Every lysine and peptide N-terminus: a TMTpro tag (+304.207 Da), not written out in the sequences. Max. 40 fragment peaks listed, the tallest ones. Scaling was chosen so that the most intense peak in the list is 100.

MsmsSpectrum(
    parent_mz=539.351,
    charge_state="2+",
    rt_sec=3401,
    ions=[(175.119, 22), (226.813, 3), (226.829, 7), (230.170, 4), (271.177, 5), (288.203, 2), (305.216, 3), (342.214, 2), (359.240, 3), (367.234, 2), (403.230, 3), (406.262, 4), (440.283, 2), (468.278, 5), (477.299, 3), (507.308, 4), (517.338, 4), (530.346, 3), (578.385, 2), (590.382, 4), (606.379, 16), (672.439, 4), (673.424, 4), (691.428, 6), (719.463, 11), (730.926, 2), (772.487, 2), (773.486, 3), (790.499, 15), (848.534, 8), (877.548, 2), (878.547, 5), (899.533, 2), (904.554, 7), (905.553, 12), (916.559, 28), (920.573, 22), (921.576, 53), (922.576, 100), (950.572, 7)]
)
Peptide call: TTVIALR, probability 0.95
Chemical formula: C42[13C]7H89N11[15N]2O13
Monoisotopic mass: 1076.6878 Da
Matched intensity: 25%
Bond coverage: 6 of 6
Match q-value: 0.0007
Precursor neutral mass: 1076.687 Da
Residues whose order the peaks leave open: none
Fragment matches:
175.119	y1
288.203	y2
359.240	y3
672.439	y6
406.262	b1
507.308	b2
606.379	b3
719.463	b4
790.499	b5
271.177	y2-NH3
342.214	y3-NH3
772.487	b5-H2O
578.385	a3
530.346	prec-H2O 2+
305.216	cleaved tag

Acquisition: Digested with trypsin. The measurements were made on Orbitrap Fusion Lumos.